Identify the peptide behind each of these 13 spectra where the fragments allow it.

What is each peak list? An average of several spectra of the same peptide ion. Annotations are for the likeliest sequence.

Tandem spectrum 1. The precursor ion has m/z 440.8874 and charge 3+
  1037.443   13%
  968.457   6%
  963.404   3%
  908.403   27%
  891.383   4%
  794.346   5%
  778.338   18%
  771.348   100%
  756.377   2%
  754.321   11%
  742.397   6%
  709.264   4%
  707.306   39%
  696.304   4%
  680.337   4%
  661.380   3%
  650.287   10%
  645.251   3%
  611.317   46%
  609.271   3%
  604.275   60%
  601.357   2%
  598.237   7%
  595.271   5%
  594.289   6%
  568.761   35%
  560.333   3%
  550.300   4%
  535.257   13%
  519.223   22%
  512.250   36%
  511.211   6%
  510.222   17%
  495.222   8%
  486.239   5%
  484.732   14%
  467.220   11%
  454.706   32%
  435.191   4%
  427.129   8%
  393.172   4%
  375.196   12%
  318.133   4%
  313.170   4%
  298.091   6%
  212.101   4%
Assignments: internal HC[Carbamidomethyl] (298.091) | y3 (375.196) | internal EHC[Carbamidomethyl] (427.129) | y7²⁺ (454.706) | y4-NH3 (495.222) | y8-H2O²⁺ (510.222) | y4 (512.250) | y8²⁺ (519.223) | y9²⁺ (568.761) | y5-NH3 (594.289) | y10-H2O²⁺ (595.271) | y10²⁺ (604.275) | y5 (611.317) | y6-NH3 (754.321) | y6 (771.348) | y7-NH3 (891.383) | y7 (908.403) | y8 (1037.443)
Possible identities: {"LAVEHC[Carbamidomethyl]VHEAR": "very high, 99%"}
Formula: C55H89N19O17S
Matched intensity: 69%
Bonds covered: 8 of 10

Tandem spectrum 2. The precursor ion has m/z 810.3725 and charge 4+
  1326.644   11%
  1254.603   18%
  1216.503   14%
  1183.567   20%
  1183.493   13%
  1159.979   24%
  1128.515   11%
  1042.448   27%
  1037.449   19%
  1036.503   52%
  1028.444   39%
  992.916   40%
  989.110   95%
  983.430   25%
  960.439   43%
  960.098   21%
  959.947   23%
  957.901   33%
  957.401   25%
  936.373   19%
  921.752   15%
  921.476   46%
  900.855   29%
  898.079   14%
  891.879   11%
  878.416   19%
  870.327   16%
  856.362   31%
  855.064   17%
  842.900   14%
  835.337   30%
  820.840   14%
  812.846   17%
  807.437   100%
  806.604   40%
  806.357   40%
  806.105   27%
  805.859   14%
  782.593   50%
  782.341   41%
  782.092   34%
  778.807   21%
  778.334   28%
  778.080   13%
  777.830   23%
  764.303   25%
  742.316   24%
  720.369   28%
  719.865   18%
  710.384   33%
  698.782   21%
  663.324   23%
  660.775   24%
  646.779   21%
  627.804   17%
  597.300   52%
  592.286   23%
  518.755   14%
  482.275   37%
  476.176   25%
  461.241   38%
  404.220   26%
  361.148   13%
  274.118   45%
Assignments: b2 (274.118) | b3 (361.148) | y7²⁺ (404.220) | y8²⁺ (461.241) | b4 (476.176) | y4 (482.275) | y9²⁺ (518.755) | y10²⁺ (592.286) | y5 (597.300) | y11²⁺ (627.804) | b12²⁺ (660.775) | y12²⁺ (663.324) | y6 (710.384) | y13²⁺ (719.865) | y13²⁺+i (720.369) | b14²⁺ (777.830) | b14²⁺+i (778.334) | y28⁴⁺ (782.092) | y28⁴⁺+i (782.341) | y28⁴⁺+2i (782.593) | p-H2O⁴⁺ (805.859) | p-NH3⁴⁺ (806.105) | p-NH3⁴⁺+i (806.357) | p-NH3⁴⁺+2i (806.604) | y7 (807.437) | b15²⁺ (835.337) | y15²⁺ (842.900) | y23³⁺ (855.064) | b8 (870.327) | y16²⁺ (878.416) | y24³⁺ (898.079) | b16²⁺ (900.855) | y8 (921.476) | y25³⁺ (921.752) | b17²⁺ (957.401) | b17²⁺+i (957.901) | y17²⁺ (959.947) | y26³⁺ (960.098) | y26³⁺+i (960.439) | y27³⁺ (989.110) | b18²⁺ (992.916) | b19²⁺ (1028.444) | y9 (1036.503) | y28³⁺ (1042.448) | y20²⁺ (1128.515) | b11 (1183.493) | y10 (1183.567) | b22²⁺ (1216.503) | y11 (1254.603)
Possible identities: {"LC[Carbamidomethyl]SDAEGHLEAHYADMLAAFDNPLDHLGR": "very high, 99%"}
Formula: C139H208N40O46S2
Matched intensity: 83%
Bonds covered: 23 of 28

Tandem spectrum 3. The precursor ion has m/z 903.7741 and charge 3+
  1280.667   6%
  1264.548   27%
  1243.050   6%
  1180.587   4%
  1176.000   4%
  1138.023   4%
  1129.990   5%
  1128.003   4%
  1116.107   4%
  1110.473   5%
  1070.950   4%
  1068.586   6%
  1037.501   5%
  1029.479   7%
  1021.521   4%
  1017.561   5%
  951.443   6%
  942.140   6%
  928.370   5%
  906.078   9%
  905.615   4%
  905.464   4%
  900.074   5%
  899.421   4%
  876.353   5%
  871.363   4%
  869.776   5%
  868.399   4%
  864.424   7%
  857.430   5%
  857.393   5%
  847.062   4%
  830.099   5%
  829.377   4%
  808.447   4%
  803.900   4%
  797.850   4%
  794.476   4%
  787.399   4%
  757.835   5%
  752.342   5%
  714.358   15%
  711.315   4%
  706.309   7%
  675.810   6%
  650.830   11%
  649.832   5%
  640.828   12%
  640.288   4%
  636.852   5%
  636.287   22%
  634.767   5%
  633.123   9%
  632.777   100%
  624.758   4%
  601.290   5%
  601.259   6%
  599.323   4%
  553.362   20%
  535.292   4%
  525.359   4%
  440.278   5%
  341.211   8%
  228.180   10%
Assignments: b3 (341.211) | b4 (440.278) | b5 (553.362) | y11²⁺ (632.777) | y5 (636.287) | y12²⁺ (706.309) | b10 (1068.586) | y9 (1110.473) | b11-NH3 (1180.587) | y11 (1264.548) | b12-H2O (1280.667)
Possible identities: {"IINVLGDITEETFPGC[Carbamidomethyl]SNLPDYNK": "high, 90%"}
Formula: C119H185N29O41S
Matched intensity: 42%
Bonds covered: 8 of 23

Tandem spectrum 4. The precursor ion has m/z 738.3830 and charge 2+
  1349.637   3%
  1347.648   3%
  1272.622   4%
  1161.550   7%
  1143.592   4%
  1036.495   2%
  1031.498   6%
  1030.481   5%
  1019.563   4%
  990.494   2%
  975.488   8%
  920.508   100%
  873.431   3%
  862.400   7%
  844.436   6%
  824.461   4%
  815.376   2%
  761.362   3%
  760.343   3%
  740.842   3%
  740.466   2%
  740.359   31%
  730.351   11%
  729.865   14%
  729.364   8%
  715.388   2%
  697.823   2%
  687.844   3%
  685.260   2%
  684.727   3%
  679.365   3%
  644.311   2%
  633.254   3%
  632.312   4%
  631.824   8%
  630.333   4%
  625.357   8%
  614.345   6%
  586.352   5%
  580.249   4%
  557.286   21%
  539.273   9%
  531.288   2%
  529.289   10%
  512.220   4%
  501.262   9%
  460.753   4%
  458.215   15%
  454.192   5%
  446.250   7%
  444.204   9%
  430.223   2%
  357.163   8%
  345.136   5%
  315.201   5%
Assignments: b3 (315.201) | y4 (446.250) | b5 (501.262) | a6 (586.352) | b6 (614.345) | y6 (632.312) | b7 (715.388) | p-H2O²⁺ (729.364) | p-NH3²⁺ (729.865) | y7 (761.362) | b8 (844.436) | y8 (862.400) | y9 (975.488) | b10 (1030.481) | b10+i (1031.498) | b11 (1143.592) | y11 (1161.550) | b12 (1272.622) | y13 (1347.648)
Possible identities: {"KSVGELTEADLEGK": "very high, 99%"}
Formula: C62H106N16O25
Matched intensity: 27%
Bonds covered: 9 of 13

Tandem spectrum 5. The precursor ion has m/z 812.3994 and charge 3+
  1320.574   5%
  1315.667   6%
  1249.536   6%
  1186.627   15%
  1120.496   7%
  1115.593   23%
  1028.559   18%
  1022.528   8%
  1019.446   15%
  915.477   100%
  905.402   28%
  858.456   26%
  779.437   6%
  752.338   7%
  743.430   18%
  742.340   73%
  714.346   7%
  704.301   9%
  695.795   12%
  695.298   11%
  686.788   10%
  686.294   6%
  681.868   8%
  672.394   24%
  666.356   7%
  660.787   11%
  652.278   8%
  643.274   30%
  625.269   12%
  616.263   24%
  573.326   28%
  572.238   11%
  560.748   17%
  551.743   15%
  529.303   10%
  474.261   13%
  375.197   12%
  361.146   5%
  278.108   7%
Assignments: internal YN (278.108) | y4 (474.261) | b10-H2O²⁺ (551.743) | b10²⁺ (560.748) | b5 (572.238) | y5 (573.326) | b11-H2O²⁺ (616.263) | b11²⁺ (625.269) | b6 (643.274) | b12-NH3²⁺ (652.278) | b12²⁺ (660.787) | y6 (672.394) | b13-H2O²⁺ (695.298) | b13-NH3²⁺ (695.795) | b13²⁺ (704.301) | a7 (714.346) | b7 (742.340) | y7 (743.430) | b14-NH3²⁺ (752.338) | y8 (858.456) | b8 (905.402) | y9 (915.477) | b9 (1019.446) | y10 (1028.559) | y11 (1115.593) | b10 (1120.496) | y12 (1186.627) | b11 (1249.536) | y13 (1315.667) | b12 (1320.574)
Possible identities: {"HFDTAAVYNTEASLGDAVVEAVR": "very high, 99%"}
Formula: C106H163N29O37
Matched intensity: 89%
Bonds covered: 15 of 22

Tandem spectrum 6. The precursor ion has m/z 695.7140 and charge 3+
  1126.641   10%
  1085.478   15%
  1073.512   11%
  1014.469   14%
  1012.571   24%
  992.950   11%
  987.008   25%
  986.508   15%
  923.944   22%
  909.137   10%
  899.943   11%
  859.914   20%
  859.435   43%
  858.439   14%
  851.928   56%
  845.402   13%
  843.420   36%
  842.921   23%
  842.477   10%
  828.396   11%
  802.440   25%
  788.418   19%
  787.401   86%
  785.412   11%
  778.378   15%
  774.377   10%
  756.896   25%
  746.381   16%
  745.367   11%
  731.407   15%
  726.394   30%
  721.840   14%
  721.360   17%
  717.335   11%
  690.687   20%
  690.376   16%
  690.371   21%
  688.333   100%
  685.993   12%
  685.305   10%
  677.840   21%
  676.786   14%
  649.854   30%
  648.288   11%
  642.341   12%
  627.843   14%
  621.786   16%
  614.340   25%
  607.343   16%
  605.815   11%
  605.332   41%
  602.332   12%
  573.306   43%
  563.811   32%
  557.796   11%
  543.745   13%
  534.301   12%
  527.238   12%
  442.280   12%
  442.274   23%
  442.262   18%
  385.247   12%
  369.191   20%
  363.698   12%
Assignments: y3 (385.247) | y4 (442.280) | b11²⁺ (563.811) | y5 (573.306) | b12-H2O²⁺ (605.332) | b12-NH3²⁺ (605.815) | b12²⁺ (614.340) | y12²⁺ (642.341) | b13²⁺ (649.854) | y13²⁺ (677.840) | y6 (688.333) | b14-H2O²⁺ (690.376) | b7 (731.407) | y14²⁺ (746.381) | b15²⁺ (756.896) | b8-NH3 (785.412) | y7 (787.401) | b8 (802.440) | y16-H2O²⁺ (842.921) | y16-NH3²⁺ (843.420) | y16²⁺ (851.928) | y8 (858.439) | y17-NH3²⁺ (899.943) | y19²⁺ (986.508) | y19²⁺+i (987.008) | b10 (1012.571) | y10 (1073.512) | b11 (1126.641)
Possible identities: {"IGVLPNHAPINTAVDMGPLR": "very high, 99%"}
Formula: C92H153N27O26S
Matched intensity: 57%
Bonds covered: 13 of 19
From protein: ATP synthase epsilon chain, chloroplastic (atpE, P00835)

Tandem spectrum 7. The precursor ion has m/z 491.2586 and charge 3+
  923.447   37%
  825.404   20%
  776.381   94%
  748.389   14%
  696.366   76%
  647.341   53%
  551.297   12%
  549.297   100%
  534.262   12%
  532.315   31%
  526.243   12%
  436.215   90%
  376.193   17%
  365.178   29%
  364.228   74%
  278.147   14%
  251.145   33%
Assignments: b2 (251.145) | y2 (278.147) | b3 (364.228) | y3 (365.178) | y4 (436.215) | b5 (532.315) | y5 (549.297) | b6 (647.341) | y6 (696.366) | a7 (748.389) | b7 (776.381) | y7 (825.404) | b8 (923.447)
Possible identities: {"IHIPADEFLASMK": "very high, 99%"}
Formula: C67H106N16O19S
Matched intensity: 93%
Bonds covered: 9 of 12

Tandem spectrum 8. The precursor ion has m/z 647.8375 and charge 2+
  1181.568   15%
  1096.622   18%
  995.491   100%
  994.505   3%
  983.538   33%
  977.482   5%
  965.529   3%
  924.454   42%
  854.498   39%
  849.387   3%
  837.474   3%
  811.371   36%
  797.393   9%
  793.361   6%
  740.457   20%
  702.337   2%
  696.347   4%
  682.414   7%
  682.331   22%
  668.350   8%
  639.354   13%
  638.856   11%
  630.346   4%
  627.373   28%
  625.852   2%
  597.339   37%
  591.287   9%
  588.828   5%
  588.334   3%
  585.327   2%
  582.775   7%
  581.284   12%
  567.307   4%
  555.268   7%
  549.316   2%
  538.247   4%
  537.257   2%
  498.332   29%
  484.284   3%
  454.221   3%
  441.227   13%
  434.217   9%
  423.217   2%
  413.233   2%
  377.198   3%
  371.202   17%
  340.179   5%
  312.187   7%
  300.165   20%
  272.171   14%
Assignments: a2 (272.171) | b2 (300.165) | b3 (371.202) | y3 (377.198) | y4 (434.217) | y8-NH3²⁺ (454.221) | b4 (484.284) | y5 (581.284) | y10-NH3²⁺ (582.775) | y10²⁺ (591.287) | y6 (682.331) | y7-H2O (793.361) | y7 (811.371) | y8 (924.454) | y9-H2O (977.482) | y9 (995.491) | y10 (1181.568)
Possible identities: {"IWALETFGTEK": "very high, 99%"}
Formula: C61H91N13O18
Matched intensity: 49%
Bonds covered: 8 of 10

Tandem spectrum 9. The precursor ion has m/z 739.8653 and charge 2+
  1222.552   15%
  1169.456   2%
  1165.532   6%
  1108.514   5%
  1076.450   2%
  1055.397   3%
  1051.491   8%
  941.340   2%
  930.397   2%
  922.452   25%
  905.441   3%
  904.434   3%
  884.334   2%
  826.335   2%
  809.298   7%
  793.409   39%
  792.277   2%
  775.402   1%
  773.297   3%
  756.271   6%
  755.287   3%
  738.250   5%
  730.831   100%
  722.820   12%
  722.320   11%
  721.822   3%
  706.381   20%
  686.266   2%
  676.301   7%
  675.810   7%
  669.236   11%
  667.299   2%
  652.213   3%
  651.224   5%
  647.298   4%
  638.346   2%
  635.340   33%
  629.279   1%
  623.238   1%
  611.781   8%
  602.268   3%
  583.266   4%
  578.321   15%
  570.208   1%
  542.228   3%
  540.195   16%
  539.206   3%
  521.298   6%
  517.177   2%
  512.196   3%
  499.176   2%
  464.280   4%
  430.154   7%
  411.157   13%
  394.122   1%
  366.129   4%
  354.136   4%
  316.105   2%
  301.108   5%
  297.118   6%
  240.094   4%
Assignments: internal GGGE (301.108) | internal GEE (316.105) | y4 (464.280) | y5 (521.298) | y6 (578.321) | y13²⁺ (583.266) | y14²⁺ (611.781) | y7 (635.340) | y15-NH3²⁺ (667.299) | y15²⁺ (675.810) | y15²⁺+i (676.301) | y8 (706.381) | y9-H2O (775.402) | y9 (793.409) | y10-H2O (904.434) | y10-H2O+i (905.441) | y10 (922.452) | y11 (1051.491) | y12 (1108.514) | y13 (1165.532) | y14 (1222.552)
Possible identities: {"KQGGGEESAGGGGLFK": "very high, 99%"}
Formula: C62H99N19O23
Matched intensity: 45%
Bonds covered: 12 of 15

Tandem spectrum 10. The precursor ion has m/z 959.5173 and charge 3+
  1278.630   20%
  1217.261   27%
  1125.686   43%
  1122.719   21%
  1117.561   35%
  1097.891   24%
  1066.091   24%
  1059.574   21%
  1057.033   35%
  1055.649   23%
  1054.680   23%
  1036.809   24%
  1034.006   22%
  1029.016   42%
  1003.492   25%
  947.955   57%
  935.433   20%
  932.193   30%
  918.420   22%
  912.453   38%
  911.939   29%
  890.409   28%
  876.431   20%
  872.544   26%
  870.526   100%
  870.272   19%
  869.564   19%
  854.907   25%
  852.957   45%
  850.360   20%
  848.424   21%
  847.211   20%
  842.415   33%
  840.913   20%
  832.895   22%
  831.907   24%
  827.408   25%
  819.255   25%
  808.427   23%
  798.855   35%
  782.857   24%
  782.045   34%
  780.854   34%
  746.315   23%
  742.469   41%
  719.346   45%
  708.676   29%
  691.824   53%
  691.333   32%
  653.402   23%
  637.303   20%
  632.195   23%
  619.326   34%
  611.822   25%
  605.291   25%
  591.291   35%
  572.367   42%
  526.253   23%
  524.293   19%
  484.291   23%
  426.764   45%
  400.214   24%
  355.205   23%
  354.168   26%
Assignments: y5 (572.367) | b11²⁺ (591.291) | b13²⁺ (691.333) | b13²⁺+i (691.824) | y7 (742.469) | b16-H2O²⁺ (831.907) | b16²⁺ (840.913) | y8 (870.526) | b17²⁺ (876.431) | b18²⁺ (911.939) | b18²⁺+i (912.453) | y10 (1054.680) | b22²⁺ (1117.561) | y11 (1125.686)
Possible identities: {"ILAC[Carbamidomethyl]MHGLEVGAEAN[Deamidated]LAAAIQVAQLALK": "high, 90%"}
Formula: C126H214N34O38S2
Matched intensity: 28%
Bonds covered: 9 of 27

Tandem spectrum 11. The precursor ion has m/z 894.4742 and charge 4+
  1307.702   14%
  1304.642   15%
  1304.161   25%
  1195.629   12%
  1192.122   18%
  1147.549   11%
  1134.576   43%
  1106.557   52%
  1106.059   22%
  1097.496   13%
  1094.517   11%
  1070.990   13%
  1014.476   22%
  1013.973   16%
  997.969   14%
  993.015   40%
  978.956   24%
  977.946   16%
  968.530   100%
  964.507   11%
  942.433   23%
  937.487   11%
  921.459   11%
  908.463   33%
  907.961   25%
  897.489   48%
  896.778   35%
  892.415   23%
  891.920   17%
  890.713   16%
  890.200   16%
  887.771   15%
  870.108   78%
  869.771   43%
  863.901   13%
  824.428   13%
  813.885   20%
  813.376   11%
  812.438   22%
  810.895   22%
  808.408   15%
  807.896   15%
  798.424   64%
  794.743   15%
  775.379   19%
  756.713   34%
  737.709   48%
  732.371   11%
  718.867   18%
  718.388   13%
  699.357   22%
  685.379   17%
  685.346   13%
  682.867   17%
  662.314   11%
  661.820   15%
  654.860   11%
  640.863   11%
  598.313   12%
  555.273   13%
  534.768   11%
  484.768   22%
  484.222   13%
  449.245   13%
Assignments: b9²⁺ (449.245) | b10²⁺ (484.768) | b14²⁺ (682.867) | b7 (699.357) | y21³⁺ (737.709) | y22³⁺ (756.713) | b8 (798.424) | y15²⁺ (807.896) | y15²⁺+i (808.408) | b17²⁺ (824.428) | y25³⁺ (869.771) | y25³⁺+i (870.108) | p-NH3⁴⁺ (890.200) | b9 (897.489) | y17²⁺ (907.961) | y17²⁺+i (908.463) | y18²⁺ (964.507) | b10 (968.530) | y19²⁺ (993.015) | y21²⁺ (1106.059) | y21²⁺+i (1106.557) | y22²⁺ (1134.576) | y25²⁺ (1304.161) | y25²⁺+i (1304.642) | b13 (1307.702)
Possible identities: {"GVKDEGLVVAPELGPEGLTVGNIIAGDHLSLAYDR": "high, 90%"}
Formula: C158H256N42O52
Matched intensity: 58%
Bonds covered: 10 of 34

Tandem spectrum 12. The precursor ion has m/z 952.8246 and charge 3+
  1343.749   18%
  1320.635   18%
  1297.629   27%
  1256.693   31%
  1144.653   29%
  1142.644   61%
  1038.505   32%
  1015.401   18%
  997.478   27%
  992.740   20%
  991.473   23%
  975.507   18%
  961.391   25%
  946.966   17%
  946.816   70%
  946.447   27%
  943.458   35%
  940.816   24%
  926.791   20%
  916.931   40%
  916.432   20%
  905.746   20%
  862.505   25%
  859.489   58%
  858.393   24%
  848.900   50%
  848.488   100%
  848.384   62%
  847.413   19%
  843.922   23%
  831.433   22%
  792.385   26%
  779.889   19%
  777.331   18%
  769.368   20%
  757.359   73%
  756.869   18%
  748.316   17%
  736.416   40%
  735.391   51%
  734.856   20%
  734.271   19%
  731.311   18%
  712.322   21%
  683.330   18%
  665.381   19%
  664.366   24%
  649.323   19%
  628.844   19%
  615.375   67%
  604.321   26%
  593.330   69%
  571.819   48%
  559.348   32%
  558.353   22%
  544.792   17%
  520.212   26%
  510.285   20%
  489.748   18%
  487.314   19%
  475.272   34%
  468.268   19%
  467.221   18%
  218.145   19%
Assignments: y2 (218.145) | b10²⁺ (475.272) | y5 (487.314) | y6 (558.353) | y12²⁺ (571.819) | b6 (593.330) | y7 (615.375) | y13²⁺ (628.844) | b13²⁺ (649.323) | b7 (664.366) | b8 (735.391) | b15²⁺ (757.359) | b9 (848.488) | b17-H2O²⁺ (848.900) | y9 (859.489) | p-H2O³⁺ (946.816) | y12 (1142.644) | y13 (1256.693) | b13 (1297.629) | y14 (1343.749)
Possible identities: {"HGSVVIAAITSC[Carbamidomethyl]TN[Deamidated]TSNPSVMLGAGLVAK": "moderate, 75%", "HGSVVIAAITSC[Carbamidomethyl]TNTSN[Deamidated]PSVMLGAGLVAK": "very low, 20%"}
Localization is not certain.

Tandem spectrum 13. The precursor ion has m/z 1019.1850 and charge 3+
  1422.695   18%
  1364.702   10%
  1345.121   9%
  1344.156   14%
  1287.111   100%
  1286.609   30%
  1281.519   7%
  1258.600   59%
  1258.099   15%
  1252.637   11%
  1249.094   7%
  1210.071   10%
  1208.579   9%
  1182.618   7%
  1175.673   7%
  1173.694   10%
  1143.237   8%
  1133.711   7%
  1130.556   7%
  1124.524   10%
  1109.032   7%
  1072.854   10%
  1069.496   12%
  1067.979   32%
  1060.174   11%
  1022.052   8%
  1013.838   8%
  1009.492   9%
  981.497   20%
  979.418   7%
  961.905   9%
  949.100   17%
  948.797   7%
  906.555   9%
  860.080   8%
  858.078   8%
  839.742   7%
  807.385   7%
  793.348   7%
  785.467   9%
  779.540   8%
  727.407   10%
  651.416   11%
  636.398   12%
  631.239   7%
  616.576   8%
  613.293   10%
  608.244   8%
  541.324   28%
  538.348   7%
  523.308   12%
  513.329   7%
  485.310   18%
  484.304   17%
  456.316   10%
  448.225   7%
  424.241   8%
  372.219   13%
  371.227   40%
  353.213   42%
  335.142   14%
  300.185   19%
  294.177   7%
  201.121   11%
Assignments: b3 (300.185) | y2 (335.142) | b4-H2O (353.213) | b4 (371.227) | y3 (448.225) | a5 (456.316) | b5 (484.304) | a6 (513.329) | b6-H2O (523.308) | b6 (541.324) | y10²⁺ (608.244) | y17²⁺ (961.905) | y19²⁺ (1067.979) | y20²⁺ (1124.524) | b12 (1133.711) | y23-H2O²⁺ (1249.094) | y23²⁺ (1258.099) | y24²⁺ (1286.609)
Possible identities: {"IVSAIGPGLLVLVGVHEADTDSDAN[Deamidated]YIC[Carbamidomethyl]R": "high, 90%"}
Formula: C133H215N35O45S
Matched intensity: 35%
Bonds covered: 10 of 28

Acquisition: Species of origin: Zea mays. Method used for fragmentation: CID.